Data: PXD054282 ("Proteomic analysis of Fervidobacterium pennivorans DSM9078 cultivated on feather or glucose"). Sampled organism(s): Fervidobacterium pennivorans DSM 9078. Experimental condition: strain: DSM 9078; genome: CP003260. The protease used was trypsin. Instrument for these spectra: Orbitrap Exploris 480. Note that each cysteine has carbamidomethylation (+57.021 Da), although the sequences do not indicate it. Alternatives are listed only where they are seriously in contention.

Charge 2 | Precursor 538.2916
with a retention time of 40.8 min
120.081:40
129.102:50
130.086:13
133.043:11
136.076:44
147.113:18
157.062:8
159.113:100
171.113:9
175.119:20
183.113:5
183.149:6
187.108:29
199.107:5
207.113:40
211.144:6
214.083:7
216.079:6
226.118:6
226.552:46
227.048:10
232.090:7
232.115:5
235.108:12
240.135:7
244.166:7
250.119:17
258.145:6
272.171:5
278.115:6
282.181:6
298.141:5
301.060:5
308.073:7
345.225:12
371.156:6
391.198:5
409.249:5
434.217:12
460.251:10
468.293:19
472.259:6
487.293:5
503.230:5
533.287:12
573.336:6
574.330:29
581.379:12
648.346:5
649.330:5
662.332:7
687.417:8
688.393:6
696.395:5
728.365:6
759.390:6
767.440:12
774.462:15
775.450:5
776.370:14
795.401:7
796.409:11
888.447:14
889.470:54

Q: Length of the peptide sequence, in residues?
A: It contains 10 residues.

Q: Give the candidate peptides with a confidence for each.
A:
  SVDSLSAQIR [almost certain, 99%]

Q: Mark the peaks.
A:
a2 159.113
y1 175.119
b2 187.108
b4-H2O 371.156
y4 487.293
y5 574.330
y6 687.417
y7 774.462
y8 889.470